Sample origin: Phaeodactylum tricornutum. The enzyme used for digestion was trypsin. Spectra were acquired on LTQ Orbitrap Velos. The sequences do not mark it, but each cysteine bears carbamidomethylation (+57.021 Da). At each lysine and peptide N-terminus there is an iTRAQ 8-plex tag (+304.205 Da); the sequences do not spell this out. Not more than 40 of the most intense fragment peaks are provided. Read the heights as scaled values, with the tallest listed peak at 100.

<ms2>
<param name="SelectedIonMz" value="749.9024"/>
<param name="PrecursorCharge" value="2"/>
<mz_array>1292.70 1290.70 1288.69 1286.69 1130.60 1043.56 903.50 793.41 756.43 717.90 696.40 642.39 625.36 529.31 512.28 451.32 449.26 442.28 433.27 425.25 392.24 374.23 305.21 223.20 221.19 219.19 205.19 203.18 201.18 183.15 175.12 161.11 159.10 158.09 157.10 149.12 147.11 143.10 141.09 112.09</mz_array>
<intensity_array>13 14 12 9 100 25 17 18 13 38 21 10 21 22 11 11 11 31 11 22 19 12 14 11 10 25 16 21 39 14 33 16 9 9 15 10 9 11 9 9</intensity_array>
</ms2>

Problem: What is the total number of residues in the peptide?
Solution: It contains 11 residues.

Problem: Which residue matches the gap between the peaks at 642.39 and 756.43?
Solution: The residue mass of asparagine (N) is 114.04, which matches the gap of 114.04.

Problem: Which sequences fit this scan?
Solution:
#1 SGM[Oxidation]FNISPIGR [99%]

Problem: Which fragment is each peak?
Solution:
immonium R-NH3	112.09
y1-NH3	158.09
y1	175.12
b1	392.24
y4-NH3	425.25
y4	442.28
b2	449.26
y5-NH3	512.28
y5	529.31
y6	642.39
parent-CH4SO 2+	717.90
y7	756.43
b5-CH4SO	793.41
y8	903.50
y10-CH4SO	1043.56

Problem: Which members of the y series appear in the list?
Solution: y1, y4, y5, y6, y7 and y8.